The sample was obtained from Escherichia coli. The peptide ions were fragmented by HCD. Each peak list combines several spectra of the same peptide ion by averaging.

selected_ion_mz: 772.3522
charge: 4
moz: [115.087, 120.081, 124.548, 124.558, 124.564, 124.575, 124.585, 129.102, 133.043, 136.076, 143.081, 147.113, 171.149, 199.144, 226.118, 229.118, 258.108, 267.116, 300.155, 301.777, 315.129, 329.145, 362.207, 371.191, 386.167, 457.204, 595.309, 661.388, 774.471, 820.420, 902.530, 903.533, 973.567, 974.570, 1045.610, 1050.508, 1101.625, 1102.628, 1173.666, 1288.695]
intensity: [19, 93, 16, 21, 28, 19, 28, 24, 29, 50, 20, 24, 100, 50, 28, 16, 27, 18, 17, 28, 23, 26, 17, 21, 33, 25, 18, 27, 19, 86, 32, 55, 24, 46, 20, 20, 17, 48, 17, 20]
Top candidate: VVYMENGHIVEQGDASC(cam)FTEPQTEAFK
Reliability: low
Peak assignments: 171.15 is a2; 120.08 is F immonium; 820.42 is y7; 136.08 is Y immonium; 199.14 is b2; 133.04 is C(cam) immonium; 147.11 is y1; 129.10 is y1-H2O; 315.13 is internal-EQG; 1050.51 is y9; 595.31 is y5; 362.21 is b3